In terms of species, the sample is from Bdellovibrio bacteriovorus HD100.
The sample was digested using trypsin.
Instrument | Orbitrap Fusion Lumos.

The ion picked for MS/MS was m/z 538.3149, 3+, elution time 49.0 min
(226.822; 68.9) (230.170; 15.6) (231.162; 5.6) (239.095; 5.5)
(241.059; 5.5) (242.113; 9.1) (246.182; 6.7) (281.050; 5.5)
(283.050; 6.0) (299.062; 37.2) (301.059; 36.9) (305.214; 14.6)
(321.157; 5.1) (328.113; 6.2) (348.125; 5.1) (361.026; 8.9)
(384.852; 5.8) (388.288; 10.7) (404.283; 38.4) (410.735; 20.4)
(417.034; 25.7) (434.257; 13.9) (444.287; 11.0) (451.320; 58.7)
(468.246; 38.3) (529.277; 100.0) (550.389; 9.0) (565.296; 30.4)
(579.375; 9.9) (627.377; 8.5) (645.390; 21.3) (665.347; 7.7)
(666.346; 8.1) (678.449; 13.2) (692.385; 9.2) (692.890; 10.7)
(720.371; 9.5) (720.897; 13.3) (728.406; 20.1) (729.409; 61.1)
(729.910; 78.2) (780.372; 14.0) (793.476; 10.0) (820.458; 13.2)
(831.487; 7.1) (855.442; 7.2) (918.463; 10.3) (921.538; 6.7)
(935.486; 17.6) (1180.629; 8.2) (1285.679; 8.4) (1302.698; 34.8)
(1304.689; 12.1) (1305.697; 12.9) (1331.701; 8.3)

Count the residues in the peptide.
It contains 8 residues.

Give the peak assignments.
451.320 is y1; 468.246 is b5^2+; 410.735 is b4^2+; 935.486 is b5; 305.214 is cleaved tag; 820.458 is b4; 678.449 is y3; 918.463 is b5-NH3; 793.476 is y4; 579.375 is y2; 231.162 is b1^2+

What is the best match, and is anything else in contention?
[TMTpro]-RFPDDVQK[TMTpro]
Conf.: very strong
Alternative assignments: none